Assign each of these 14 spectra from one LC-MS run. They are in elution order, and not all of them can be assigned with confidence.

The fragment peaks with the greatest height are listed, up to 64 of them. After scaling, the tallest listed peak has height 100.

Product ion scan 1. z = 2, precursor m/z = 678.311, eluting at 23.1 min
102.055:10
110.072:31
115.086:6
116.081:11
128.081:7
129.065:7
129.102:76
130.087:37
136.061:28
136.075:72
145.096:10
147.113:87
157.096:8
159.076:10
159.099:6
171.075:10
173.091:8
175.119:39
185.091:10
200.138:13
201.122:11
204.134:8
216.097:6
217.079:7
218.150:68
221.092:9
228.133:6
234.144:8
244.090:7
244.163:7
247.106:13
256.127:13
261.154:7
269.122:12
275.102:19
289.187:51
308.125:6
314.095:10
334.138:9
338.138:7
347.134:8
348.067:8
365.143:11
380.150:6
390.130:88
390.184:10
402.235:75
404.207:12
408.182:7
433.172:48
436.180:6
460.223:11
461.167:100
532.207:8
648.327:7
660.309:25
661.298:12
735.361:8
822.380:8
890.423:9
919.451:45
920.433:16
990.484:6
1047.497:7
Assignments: 147.113 [y1], 218.150 [y2], 648.327 [y7], 735.361 [y8], 822.380 [y9], 919.451 [y10], 460.223 [y10^2+], 990.484 [y11], 1047.497 [y12], 308.125 [b3], 365.143 [b4], 436.180 [b5], 129.102 [y1-H2O], 130.087 [y1-NH3], 200.138 [y2-H2O], 201.122 [y2-NH3], 347.134 [b4-H2O], 408.182 [a5], 216.097 [internal-SAG], 256.127 [internal-APS], 136.075 [Imm-Y]
Candidate peptides: {"SGYGAPSSAGSSQAK with an M+1 precursor": "fairly high"}
PTMs: none

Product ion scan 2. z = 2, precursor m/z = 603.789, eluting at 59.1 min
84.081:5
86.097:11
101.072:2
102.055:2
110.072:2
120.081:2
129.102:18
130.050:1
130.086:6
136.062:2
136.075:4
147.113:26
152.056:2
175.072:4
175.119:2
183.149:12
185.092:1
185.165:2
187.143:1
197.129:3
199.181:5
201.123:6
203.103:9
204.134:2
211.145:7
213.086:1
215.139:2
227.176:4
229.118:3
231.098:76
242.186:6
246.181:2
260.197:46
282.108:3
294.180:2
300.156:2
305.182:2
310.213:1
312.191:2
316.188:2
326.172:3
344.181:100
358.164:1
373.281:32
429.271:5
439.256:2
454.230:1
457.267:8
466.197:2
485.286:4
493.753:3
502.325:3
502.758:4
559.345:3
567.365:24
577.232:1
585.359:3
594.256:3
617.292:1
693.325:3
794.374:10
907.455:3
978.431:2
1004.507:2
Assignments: 147.113 [y1], 204.134 [y2], 305.182 [y3], 594.256 [y5], 693.325 [y6], 794.374 [y7], 907.455 [y8], 454.230 [y8^2+], 1004.507 [y9], 502.758 [y9^2+], 129.102 [y1-H2O], 130.086 [y1-NH3], 577.232 [y5-NH3], 493.753 [y9-H2O^2+], 282.108 [b3-H2O], 175.072 [a2], 84.081 [Imm-K-NH3], 86.097 [Imm-L/I]
Candidate peptides: {"DSPLTVQ(+0.98)C(+57.02)TGK": "fairly high"}
PTMs: deamidation on Q7 and carbamidomethylation on C8

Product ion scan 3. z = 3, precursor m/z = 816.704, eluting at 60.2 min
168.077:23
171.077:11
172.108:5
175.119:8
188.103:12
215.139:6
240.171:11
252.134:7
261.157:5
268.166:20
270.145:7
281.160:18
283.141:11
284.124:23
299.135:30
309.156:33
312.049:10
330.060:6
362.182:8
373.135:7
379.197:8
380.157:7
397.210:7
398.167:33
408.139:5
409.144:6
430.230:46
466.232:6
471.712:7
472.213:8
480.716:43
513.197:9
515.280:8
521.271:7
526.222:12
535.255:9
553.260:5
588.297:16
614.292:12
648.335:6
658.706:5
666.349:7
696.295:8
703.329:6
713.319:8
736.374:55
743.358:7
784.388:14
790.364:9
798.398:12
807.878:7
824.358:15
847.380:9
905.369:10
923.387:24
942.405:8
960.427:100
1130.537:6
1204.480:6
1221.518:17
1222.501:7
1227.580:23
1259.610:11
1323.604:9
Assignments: 430.230 [y4], 588.297 [y6], 703.329 [y7], 790.364 [y8], 847.380 [y9], 960.427 [y10], 480.716 [y10^2+], 1130.537 [y12], 1227.580 [y13], 614.292 [y13^2+], 398.167 [b5], 923.387 [b11], 1221.518 [b14], 942.405 [y10-H2O], 471.712 [y10-H2O^2+], 472.213 [y10-NH3^2+], 380.157 [b5-H2O], 905.369 [b11-H2O], 1204.480 [b14-NH3], 171.077 [internal-P(+15.99)G], 268.166 [internal-PGL], 283.141 [internal-PGQ], 284.124 [internal-PGE], 299.135 [internal-P(+15.99)GQ], 373.135 [internal-P(+15.99)GSD]
Candidate peptides: {"GGPGEPGQDGAP(+15.99)GQPGLP(+15.99)GSDGTPGEK": "very low"}

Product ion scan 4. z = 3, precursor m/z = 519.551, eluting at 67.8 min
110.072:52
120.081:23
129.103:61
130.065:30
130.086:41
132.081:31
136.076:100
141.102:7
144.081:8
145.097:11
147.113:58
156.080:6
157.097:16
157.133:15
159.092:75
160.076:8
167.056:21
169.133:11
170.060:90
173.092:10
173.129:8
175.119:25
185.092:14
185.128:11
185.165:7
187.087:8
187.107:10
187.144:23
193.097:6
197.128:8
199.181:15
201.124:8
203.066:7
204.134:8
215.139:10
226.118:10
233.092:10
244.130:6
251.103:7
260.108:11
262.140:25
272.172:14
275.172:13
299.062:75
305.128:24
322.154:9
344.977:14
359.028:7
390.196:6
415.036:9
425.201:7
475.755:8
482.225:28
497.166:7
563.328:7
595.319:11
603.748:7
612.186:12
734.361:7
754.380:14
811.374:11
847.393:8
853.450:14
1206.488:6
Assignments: 147.113 [y1], 262.140 [y2], 425.201 [y3], 482.225 [y4], 847.393 [y7], 1206.488 [y10], 603.748 [y10^2+], 129.103 [y1-H2O], 130.086 [y1-NH3], 244.130 [y2-H2O], 322.154 [a2], 497.166 [internal-DEDH], 110.072 [Imm-H], 136.076 [Imm-Y], 159.092 [Imm-W]
Candidate peptides: {"WYDDEDHIGYDK with an M+1 precursor": "high"}
PTMs: none

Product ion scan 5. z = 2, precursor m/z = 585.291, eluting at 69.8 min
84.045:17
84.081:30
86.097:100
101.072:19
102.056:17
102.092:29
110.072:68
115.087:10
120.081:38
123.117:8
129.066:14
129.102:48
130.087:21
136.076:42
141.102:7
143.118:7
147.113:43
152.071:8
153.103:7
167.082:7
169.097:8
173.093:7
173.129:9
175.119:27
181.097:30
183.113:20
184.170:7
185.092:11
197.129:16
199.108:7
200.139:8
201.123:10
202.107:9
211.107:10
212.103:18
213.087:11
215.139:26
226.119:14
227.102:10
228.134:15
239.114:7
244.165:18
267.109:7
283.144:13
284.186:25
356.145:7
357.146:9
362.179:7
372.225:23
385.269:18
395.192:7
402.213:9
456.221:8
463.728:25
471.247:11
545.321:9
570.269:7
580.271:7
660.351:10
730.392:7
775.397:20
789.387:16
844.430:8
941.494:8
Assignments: 175.119 [y1], 545.321 [y4], 660.351 [y5], 789.387 [y6], 395.192 [y6^2+], 463.728 [y7^2+], 362.179 [b3-H2O], 102.056 [a1], 215.139 [a2], 84.045 [Imm-E-H2O], 86.097 [Imm-L/I], 110.072 [Imm-H]
Candidate peptides: {"ELHEDLWAR with an M+1 precursor": "low"}

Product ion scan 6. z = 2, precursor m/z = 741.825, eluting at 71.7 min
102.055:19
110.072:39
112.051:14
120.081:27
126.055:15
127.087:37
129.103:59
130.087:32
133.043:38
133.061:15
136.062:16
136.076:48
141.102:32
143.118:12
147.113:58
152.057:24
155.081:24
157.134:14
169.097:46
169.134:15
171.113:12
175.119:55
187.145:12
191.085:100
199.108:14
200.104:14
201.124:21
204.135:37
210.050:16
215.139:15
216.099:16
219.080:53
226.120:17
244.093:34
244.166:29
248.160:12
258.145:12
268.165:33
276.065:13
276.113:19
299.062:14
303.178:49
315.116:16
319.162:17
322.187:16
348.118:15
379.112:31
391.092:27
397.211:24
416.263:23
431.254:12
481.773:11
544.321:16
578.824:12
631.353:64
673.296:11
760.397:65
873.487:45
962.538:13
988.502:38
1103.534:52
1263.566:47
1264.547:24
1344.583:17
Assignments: 175.119 [y1], 303.178 [y3], 416.263 [y4], 544.321 [y5], 631.353 [y6], 760.397 [y7], 873.487 [y8], 988.502 [y9], 1103.534 [y10], 1263.566 [y11], 219.080 [b2], 379.112 [b3], 155.081 [b2-CH4SO], 191.085 [a2], 391.092 [internal-C(+57.02)DD], 102.055 [Imm-E], 133.043 [Imm-C(cam)]
Candidate peptides: {"M(+15.99)AC(+57.02)DDLESQLGAR with an M+1 precursor": "high"}
PTMs: oxidation on M1 and carbamidomethylation on C3

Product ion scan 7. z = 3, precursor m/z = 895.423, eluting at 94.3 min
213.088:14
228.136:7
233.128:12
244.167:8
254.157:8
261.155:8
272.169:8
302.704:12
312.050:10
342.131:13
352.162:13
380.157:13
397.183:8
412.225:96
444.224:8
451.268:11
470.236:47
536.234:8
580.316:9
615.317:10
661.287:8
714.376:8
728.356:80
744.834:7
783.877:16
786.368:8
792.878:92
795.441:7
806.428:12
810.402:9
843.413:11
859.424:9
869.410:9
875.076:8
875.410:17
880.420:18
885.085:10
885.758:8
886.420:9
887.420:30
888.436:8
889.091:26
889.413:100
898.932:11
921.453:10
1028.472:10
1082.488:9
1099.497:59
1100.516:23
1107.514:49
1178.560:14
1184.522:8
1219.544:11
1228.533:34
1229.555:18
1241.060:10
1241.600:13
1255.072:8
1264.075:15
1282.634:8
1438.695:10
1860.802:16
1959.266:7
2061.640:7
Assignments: 451.268 [y3], 580.316 [y4], 412.225 [y6^2+], 728.356 [y11^2+], 792.878 [y12^2+], 898.932 [y14^2+], 1028.472 [y17^2+], 1107.514 [y19^2+], 1264.075 [y22^2+], 254.157 [b2], 470.236 [b4], 786.368 [b8], 887.420 [b9], 1099.497 [b11], 1228.533 [b12], 744.834 [b14^2+], 1860.802 [b17], 1255.072 [b22^2+], 806.428 [y6-NH3], 921.453 [y7-NH3], 1178.560 [y9-NH3], 1438.695 [y11-NH3], 783.877 [y12-H2O^2+], 869.410 [b9-H2O], 1082.488 [b11-NH3], 859.424 [a9], 889.091 [p-H2O^3+], 889.413 [p-NH3^3+], 213.088 [internal-PD], 342.131 [internal-PDE]
Candidate peptides: {"RPTDSASATPDEPYAWDSREYLR with an M+1 precursor": "high"}
PTMs: none

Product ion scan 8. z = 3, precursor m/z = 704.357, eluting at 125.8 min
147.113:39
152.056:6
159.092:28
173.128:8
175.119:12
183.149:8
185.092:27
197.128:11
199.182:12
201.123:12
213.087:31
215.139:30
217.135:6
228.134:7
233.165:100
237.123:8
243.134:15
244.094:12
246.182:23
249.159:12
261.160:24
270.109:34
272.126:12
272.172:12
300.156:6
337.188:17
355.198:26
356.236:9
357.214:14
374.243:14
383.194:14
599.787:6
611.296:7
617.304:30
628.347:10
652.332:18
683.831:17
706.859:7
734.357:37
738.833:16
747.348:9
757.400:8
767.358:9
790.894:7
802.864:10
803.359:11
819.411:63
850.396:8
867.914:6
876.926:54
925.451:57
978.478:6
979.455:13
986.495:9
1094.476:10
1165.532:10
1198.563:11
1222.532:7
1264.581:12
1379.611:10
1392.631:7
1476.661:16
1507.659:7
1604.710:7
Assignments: 147.113 [y1], 246.182 [y2], 374.243 [y3], 652.332 [y5], 767.358 [y6], 683.831 [y12^2+], 734.357 [y13^2+], 790.894 [y14^2+], 819.411 [y15^2+], 876.926 [y16^2+], 925.451 [y17^2+], 617.304 [y17^3+], 261.160 [b2], 357.214 [y3-NH3], 867.914 [y16-H2O^2+], 233.165 [a2], 173.128 [internal-LS-CO], 185.092 [internal-PD-CO], 197.128 [internal-LT-H2O], 201.123 [internal-LS], 213.087 [internal-PD], 215.139 [internal-LT], 228.134 [internal-QV], 244.094 [internal-DQ], 270.109 [internal-PDG], 383.194 [internal-PDGL]
Candidate peptides: {"LFPDGLTGLSRADDYDQVK with an M+1 precursor": "high"}
PTMs: none

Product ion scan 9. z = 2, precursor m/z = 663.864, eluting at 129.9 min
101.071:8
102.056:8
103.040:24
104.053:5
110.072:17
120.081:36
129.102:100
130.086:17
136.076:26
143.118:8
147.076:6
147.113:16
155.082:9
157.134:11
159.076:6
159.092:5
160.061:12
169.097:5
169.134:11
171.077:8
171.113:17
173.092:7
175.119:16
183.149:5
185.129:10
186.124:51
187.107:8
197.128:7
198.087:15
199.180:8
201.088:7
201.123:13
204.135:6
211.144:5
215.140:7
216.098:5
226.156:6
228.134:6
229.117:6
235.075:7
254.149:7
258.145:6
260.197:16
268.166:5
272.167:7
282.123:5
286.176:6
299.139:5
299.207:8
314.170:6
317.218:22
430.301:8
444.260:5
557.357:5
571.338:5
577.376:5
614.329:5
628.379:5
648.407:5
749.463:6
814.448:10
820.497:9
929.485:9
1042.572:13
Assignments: 260.197 [y2], 317.218 [y3], 430.301 [y4], 577.376 [y5], 648.407 [y6], 820.497 [y8], 171.113 [b2], 299.207 [y3-H2O], 254.149 [b3-H2O], 143.118 [a2], 104.053 [Imm-M], 120.081 [Imm-F]
Candidate peptides: {"LGTSM(+15.99)ATAFLGKI with an M+1 precursor": "high"}
PTMs: oxidation on M5

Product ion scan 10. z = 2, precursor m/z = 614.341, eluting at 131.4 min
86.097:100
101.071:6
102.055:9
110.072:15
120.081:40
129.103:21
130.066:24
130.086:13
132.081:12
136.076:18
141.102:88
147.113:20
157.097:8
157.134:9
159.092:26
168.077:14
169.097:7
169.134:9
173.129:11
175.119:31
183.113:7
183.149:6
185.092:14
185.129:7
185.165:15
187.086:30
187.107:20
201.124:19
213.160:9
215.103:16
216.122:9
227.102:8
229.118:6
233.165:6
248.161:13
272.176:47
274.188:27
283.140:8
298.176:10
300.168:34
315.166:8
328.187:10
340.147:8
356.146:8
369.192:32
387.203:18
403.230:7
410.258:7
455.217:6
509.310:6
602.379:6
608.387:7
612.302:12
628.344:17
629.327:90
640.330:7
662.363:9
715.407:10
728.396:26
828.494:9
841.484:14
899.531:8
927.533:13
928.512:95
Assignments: 175.119 [y1], 274.188 [y2], 403.230 [y3], 629.327 [y5], 315.166 [y5^2+], 728.396 [y6], 841.484 [y7], 928.512 [y8], 300.168 [b2], 387.203 [b3], 612.302 [y5-NH3], 369.192 [b3-H2O], 272.176 [a2], 173.129 [internal-SL-CO], 183.113 [internal-SL-H2O], 185.165 [internal-LV-CO], 201.124 [internal-SL], 213.160 [internal-LV], 227.102 [internal-PQ(+0.98)], 229.118 [internal-EV], 356.146 [internal-PQ(+0.98)E], 455.217 [internal-VPQ(+0.98)E], 86.097 [Imm-L/I], 102.055 [Imm-E], 159.092 [Imm-W]
Candidate peptides: {"LWSLVPQ(+0.98)EVR": "fairly high"}
PTMs: deamidation on Q7

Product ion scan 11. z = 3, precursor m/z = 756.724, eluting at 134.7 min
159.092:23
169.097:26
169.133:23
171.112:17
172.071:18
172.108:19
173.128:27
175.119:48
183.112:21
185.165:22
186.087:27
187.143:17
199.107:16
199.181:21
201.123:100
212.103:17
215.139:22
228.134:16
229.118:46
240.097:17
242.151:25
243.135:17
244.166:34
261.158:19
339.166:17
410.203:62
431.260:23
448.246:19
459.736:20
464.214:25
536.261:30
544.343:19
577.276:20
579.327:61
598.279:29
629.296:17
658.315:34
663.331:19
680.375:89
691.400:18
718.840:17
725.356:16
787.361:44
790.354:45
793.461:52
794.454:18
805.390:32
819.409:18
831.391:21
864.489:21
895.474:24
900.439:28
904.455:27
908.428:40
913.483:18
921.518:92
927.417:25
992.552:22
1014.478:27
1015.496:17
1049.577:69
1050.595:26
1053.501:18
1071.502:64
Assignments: 175.119 [y1], 579.327 [y5], 680.375 [y6], 793.461 [y7], 864.489 [y8], 921.518 [y9], 992.552 [y10], 1049.577 [y11], 172.108 [b3^2+], 658.315 [b6], 787.361 [b7], 900.439 [b8], 1014.478 [b9], 1071.502 [b10], 536.261 [b10^2+], 169.097 [b2-H2O], 1053.501 [b10-H2O], 629.296 [b12-H2O^2+], 186.087 [internal-GAG], 242.151 [internal-GAL]
Candidate peptides: {"SVRAEDELNGFGAGALTGAIYR with an M+1 precursor": "high"}
PTMs: none

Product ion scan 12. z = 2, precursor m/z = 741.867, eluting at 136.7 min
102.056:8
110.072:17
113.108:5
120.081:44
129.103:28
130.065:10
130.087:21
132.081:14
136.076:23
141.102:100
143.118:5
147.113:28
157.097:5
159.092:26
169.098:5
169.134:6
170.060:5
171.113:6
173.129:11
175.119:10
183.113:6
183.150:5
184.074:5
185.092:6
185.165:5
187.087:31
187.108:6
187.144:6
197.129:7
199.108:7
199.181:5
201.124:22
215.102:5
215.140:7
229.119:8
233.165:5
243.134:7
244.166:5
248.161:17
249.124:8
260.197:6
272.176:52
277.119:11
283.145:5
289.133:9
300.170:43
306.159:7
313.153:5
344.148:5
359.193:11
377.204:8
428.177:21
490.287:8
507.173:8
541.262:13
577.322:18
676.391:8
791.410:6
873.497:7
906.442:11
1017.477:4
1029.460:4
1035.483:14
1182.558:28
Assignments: 147.113 [y1], 248.161 [y2], 377.204 [y3], 490.287 [y4], 577.322 [y5], 676.391 [y6], 791.410 [y7], 906.442 [y8], 1035.483 [y9], 1182.558 [y10], 300.170 [b2], 129.103 [y1-H2O], 130.087 [y1-NH3], 359.193 [y3-H2O], 1017.477 [y9-H2O], 272.176 [a2], 169.098 [internal-VS-H2O], 173.129 [internal-SL-CO], 183.113 [internal-SL-H2O], 187.108 [internal-VS], 201.124 [internal-SL], 215.102 [internal-DV], 215.140 [internal-LE-CO], 243.134 [internal-LE], 249.124 [internal-FE-CO], 277.119 [internal-FE], 507.173 [internal-FEDD], 102.056 [Imm-E], 120.081 [Imm-F], 159.092 [Imm-W]
Candidate peptides: {"LWFEDDVSLETK with an M+1 precursor": "high"}
PTMs: none

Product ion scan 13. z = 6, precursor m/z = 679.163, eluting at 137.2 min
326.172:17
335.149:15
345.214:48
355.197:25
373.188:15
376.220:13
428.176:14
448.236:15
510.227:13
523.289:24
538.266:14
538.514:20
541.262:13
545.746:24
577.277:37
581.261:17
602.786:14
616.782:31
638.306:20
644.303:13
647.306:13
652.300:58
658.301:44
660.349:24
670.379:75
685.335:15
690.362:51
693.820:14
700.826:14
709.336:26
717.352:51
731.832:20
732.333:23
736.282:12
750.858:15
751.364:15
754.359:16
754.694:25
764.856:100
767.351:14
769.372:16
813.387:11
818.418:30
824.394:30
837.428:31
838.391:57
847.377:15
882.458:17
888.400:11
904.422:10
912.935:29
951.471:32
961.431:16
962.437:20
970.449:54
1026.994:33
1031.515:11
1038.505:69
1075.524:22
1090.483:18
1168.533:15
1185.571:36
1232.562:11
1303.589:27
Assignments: 376.220 [y3], 523.289 [y4], 660.349 [y5], 818.418 [y7], 912.935 [y15^2+], 970.449 [y16^2+], 647.306 [y16^3+], 1026.994 [y17^2+], 1075.524 [y18^2+], 717.352 [y18^3+], 1232.562 [b12], 616.782 [b12^2+], 1303.589 [b13], 652.300 [b13^2+], 700.826 [b14^2+], 764.856 [b15^2+], 838.391 [b16^2+], 538.266 [y9-H2O^2+], 602.786 [y10-H2O^2+], 904.422 [y15-NH3^2+], 326.172 [internal-PLD], 355.197 [internal-PEK], 373.188 [internal-PQF]
Candidate peptides: {"AAAPEKPDAEHDAPQFIEPLDSIDRMEFQSAHFQTK with an M+3 precursor": "fairly high"}
PTMs: none

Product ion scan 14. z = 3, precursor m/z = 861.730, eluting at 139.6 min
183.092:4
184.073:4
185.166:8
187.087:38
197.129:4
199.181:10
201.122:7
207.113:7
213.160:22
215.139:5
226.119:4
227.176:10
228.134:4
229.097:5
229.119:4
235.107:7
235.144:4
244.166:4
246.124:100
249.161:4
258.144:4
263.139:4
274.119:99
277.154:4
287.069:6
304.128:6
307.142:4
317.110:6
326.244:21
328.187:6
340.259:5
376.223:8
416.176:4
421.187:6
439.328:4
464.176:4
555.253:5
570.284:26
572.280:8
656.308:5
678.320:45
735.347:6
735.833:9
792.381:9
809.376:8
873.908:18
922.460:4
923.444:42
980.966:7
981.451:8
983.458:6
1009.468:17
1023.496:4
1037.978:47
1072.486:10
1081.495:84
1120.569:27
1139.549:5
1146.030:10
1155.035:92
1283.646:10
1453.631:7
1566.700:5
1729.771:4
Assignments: 572.280 [y5], 735.347 [y6], 983.458 [y8], 570.284 [y9^2+], 678.320 [y11^2+], 735.833 [y12^2+], 792.381 [y13^2+], 873.908 [y14^2+], 923.444 [y15^2+], 980.966 [y16^2+], 1009.468 [y17^2+], 1037.978 [y18^2+], 1081.495 [y19^2+], 1155.035 [y20^2+], 274.119 [b2], 421.187 [b3], 555.253 [y5-NH3], 1453.631 [y12-NH3], 1729.771 [y14-NH3], 1072.486 [y19-H2O^2+], 1146.030 [y20-H2O^2+], 246.124 [a2], 201.122 [internal-LD-CO], 207.113 [internal-FS-CO], 229.119 [internal-LD], 235.107 [internal-FS], 235.144 [internal-VY-CO], 249.161 [internal-YL-CO], 263.139 [internal-VY], 277.154 [internal-YL], 317.110 [internal-SGGD], 376.223 [internal-VYL]
Candidate peptides: {"SWFSGGDVYLDTDRTFYGPNER with an M+1 precursor": "high"}
PTMs: none

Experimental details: Species listed for the study: Caenorhabditis elegans and Homo sapiens. The proteins underwent trypsin digestion. Spectra were recorded on Q Exactive HF using HCD fragmentation.